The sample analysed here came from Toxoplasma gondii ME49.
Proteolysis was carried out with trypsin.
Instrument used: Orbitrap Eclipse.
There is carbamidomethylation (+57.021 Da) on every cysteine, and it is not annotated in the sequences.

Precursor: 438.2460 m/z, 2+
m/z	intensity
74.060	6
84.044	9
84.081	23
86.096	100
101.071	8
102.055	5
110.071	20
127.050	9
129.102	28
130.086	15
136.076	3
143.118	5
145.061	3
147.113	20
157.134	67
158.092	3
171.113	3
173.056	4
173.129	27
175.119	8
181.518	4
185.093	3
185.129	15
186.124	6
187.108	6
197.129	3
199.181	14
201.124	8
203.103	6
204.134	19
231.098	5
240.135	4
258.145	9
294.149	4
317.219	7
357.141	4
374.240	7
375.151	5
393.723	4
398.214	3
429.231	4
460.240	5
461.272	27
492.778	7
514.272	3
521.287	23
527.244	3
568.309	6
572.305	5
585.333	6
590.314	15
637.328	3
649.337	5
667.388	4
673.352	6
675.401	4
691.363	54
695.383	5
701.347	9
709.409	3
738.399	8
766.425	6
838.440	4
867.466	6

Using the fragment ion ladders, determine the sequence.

With m/z 438.2460 and charge 2+, the precursor has a neutral mass of 874.477 Da.

y ions: C-terminus first, starting mass water plus a proton (19.018):
y1 147.113: +128.095 = K
y2 204.134: +57.021 = G
y3 317.219: +113.085 = L/I
y4 374.240: +57.021 = G
y5 461.272: +87.032 = S
y6 590.314: +129.042 = E
y7 691.363: +101.049 = T
Spacing between the final y ion and MH+: 184.12 = a gap that may be A + L/I (this step gives no order)

Together the steps give <gap 184.12>TESGLGK, with each open stretch written as its mass. L stands for leucine or isoleucine, which have the same mass.

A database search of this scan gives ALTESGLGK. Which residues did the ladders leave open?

The gap of 184.12 is AL, calculated 184.121.
Its calculated mass is 874.476 Da, and the precursor gives 874.477.

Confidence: 99%
Ion assignments: immonium T = 74.060, immonium E-H2O = 84.044, immonium K-NH3 = 84.081, immonium L/I = 86.096, immonium E = 102.055, SG-H2O internal = 127.050, y1-H2O = 129.102, y1-NH3 = 130.086, GL-CO internal = 143.118, SG internal = 145.061, y1 = 147.113, a2 = 157.134, GL internal = 171.113, b2 = 185.129, y2-H2O = 186.124, y2-NH3 = 187.108, TE-CO internal = 203.103, y2 = 204.134, TE internal = 231.098, SGL-H2O internal = 240.135, SGL internal = 258.145, y3 = 317.219, y4 = 374.240, TESG internal = 375.151, y8-H2O^2 = 393.723, y5 = 461.272, y6-H2O = 572.305, y6 = 590.314, y7-H2O = 673.352, y7 = 691.363